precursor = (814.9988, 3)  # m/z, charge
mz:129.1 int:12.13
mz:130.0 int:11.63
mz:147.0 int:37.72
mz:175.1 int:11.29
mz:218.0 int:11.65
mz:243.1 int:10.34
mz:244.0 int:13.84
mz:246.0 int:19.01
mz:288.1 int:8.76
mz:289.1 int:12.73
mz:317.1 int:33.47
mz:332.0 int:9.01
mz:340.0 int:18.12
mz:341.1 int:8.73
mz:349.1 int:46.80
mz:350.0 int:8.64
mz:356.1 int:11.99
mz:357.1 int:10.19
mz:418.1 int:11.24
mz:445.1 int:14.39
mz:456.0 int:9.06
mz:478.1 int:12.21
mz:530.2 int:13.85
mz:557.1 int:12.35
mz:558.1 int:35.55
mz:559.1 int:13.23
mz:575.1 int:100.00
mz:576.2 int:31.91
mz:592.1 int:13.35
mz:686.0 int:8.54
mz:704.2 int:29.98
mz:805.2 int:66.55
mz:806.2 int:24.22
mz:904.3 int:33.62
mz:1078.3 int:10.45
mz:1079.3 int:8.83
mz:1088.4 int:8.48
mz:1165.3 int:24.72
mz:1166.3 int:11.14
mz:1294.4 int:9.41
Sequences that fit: unassigned

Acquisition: The origin of the sample is Mus musculus. Note that the instrument was Orbitrap Fusion Lumos. The fragment scans are low resolution (about ±0.5 m/z).